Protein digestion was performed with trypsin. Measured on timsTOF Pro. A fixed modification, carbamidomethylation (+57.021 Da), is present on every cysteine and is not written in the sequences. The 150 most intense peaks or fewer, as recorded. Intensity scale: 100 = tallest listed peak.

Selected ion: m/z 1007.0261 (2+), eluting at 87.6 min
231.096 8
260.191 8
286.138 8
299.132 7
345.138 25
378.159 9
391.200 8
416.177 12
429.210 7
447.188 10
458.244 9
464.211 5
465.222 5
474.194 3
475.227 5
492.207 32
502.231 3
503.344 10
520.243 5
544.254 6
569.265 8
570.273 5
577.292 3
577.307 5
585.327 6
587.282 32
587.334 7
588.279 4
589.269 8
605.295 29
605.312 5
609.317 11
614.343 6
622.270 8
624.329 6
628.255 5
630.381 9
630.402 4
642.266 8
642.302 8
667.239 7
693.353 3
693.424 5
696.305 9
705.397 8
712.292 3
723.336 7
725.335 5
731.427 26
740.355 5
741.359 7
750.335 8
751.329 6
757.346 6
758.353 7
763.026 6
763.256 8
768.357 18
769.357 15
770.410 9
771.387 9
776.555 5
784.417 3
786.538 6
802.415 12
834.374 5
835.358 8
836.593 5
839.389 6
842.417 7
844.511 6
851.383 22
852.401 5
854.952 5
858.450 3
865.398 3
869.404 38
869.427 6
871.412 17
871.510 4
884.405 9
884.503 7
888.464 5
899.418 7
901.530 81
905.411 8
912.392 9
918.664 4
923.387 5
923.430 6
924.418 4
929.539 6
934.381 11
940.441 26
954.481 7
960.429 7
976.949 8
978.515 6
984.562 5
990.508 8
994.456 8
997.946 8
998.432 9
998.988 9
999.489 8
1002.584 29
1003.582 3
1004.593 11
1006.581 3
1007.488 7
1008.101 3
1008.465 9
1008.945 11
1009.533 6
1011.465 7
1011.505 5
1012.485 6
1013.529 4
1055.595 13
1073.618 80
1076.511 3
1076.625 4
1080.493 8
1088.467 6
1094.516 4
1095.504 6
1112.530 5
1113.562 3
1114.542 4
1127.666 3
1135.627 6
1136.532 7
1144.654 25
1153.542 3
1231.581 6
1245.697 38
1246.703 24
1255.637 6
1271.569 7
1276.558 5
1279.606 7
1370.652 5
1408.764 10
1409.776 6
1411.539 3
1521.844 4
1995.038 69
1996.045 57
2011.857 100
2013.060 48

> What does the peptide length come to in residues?
It has 18 residues.

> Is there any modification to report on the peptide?
Modifications to report: none.

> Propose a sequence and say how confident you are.
NTEFLYTAATGLTELQLK
Assignment confidence: 99%

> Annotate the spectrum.
y8 (901.530), y10 (1073.618), prec (2013.060), b7 (869.404), y12 (1245.697), b5-H2O (587.282), b4 (492.207), y9 (1002.584), b5 (605.295), y6 (731.427), b8 (940.441), y11 (1144.654), b3 (345.138), y12 13C (1246.703), b7-H2O (851.383), b6 (768.357), b6 13C (769.357), y10-H2O (1055.595), y13 (1408.764), y5 (630.381), TE internal (231.096), b6-H2O (750.335), b9-NH3 (994.456), y8-NH3 (884.503), b9 (1011.465), y12-H2O^2+ (614.343), b10-NH3 (1095.504), y13 13C (1409.776), y7 (844.511), b6-NH3 (751.329), a4 (464.211), a6 (740.355), y9-H2O (984.562), b10 (1112.530), b10-H2O (1094.516), y14 (1521.844), b4-H2O (474.194), a5 (577.292), y9 13C (1003.582)